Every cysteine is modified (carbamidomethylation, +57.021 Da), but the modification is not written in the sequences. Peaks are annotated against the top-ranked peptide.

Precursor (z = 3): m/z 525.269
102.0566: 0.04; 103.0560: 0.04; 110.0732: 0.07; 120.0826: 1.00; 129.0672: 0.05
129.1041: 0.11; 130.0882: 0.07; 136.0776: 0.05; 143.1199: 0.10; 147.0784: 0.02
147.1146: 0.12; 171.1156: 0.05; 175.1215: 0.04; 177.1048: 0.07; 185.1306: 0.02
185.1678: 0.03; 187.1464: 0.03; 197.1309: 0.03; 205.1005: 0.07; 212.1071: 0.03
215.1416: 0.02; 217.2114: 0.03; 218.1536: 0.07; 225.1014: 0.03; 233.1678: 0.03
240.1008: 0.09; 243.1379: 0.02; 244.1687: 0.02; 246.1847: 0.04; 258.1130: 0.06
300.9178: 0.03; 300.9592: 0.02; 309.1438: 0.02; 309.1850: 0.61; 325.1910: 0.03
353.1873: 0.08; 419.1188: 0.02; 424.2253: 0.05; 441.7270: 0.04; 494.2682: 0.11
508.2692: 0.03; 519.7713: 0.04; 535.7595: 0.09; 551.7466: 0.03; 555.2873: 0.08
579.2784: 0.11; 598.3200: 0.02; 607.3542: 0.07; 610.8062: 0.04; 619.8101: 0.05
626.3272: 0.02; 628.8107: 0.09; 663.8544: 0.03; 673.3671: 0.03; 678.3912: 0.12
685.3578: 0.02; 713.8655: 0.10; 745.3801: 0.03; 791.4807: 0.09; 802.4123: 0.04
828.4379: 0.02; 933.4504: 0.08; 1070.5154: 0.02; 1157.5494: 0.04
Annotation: 102.0566 Imm-E; 110.0732 Imm-H; 120.0826 Imm-F; 129.1041 y1-H2O; 130.0882 y1-NH3; 136.0776 Imm-Y; 143.1199 int GI-CO; 147.1146 y1; 171.1156 int GI; 177.1048 a2; 205.1005 b2; 225.1014 int SH; 246.1847 y2; 535.7595 y8++; 579.2784 y9++; 619.8101 y10-H2O++; 628.8107 y10++; 673.3671 y5; 685.3578 y11++; 713.8655 y12++; 802.4123 y6; 933.4504 y7; 1070.5154 y8; 1157.5494 y9
Candidate: FGIVSHMEYYTVK
Posterior probability: 0.99
Modified residues: none
Theoretical neutral mass: 1572.7647 Da
Matched intensity: 53%
Protein: Holliday junction branch migration complex subunit RuvB (ruvB, A0AAW9JP92)
Protein positions: 176-188
Observed mass: 1572.785 Da
Apparently also in the isolation window: EQIAIFEAK, 2+, precursor 524.80. Ions: 218.1536 y2; 258.1130 b2; 494.2682 y4; 607.3542 y5; 678.3912 y6; 791.4807 y7

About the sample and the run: Conditions of this sample: material: bacterial cells; medium: meat simulation medium; time: exponential growth phase. Proteins were proteolysed with trypsin. Fragmentation by HCD; spectra measured on Q Exactive HF-X.